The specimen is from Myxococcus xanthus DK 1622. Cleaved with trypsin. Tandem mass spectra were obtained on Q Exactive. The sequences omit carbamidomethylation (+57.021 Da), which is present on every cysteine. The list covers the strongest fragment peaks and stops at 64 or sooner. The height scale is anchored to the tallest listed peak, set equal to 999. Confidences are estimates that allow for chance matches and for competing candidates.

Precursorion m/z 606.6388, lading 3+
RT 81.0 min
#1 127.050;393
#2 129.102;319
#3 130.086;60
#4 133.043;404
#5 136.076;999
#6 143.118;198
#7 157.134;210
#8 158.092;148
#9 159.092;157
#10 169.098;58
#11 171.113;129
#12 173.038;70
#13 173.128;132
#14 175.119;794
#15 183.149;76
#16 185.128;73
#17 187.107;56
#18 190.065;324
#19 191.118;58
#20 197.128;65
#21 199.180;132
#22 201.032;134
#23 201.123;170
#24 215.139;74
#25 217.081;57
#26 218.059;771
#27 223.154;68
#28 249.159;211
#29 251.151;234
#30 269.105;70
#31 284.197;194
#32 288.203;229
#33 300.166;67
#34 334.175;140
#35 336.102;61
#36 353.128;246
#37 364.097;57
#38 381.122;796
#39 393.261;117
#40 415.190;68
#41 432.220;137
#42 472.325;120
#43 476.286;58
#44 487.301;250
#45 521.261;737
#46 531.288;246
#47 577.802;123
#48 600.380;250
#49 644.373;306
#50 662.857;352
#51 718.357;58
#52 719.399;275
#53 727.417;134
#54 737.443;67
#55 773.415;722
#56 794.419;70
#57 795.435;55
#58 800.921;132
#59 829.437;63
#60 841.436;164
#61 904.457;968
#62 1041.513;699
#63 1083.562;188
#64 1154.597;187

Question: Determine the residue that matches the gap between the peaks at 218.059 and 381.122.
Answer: Measured gap 163.063 versus residue mass 163.063: a match to tyrosine (Y).

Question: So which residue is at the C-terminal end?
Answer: R = arginine.

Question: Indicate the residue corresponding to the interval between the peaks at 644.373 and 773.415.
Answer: gap=129.042; residue=glutamate (E); residue mass=129.043

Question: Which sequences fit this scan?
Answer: CGYLGLLHMEIVQER 99%

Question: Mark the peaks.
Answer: 136.08: immonium Y, 904.46: y7, 381.12: b3, 175.12: y1, 218.06: b2, 521.26: y8²⁺, 773.42: y6, 1041.51: y8, 133.04: a1, 662.86: y11²⁺, 190.07: a2, 644.37: y5, 719.40: y12²⁺, 353.13: a3, 531.29: y4, 251.15: internal-LH, 143.12: internal-LG-CO, 284.20: internal-LGL, 1154.60: y9, 158.09: y1-NH3, 334.18: internal-GYL, 432.22: y3, 171.11: internal-LG, 577.80: y9²⁺, 269.11: internal-HM, 415.19: y3-NH3, 223.15: internal-LH-CO, 829.44: y14²⁺

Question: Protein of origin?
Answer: Elongation factor 4 (lepA, Q1D6M1), residues 344 to 358.

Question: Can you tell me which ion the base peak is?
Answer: Assignment for m/z 136.076: immonium Y, i.e. the immonium ion of tyrosine.

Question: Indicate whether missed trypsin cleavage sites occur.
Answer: None were missed.

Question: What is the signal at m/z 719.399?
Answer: That's y12²⁺ at m/z 719.399, in other words the last 12 residues (LGLLHMEIVQER), charge 2+.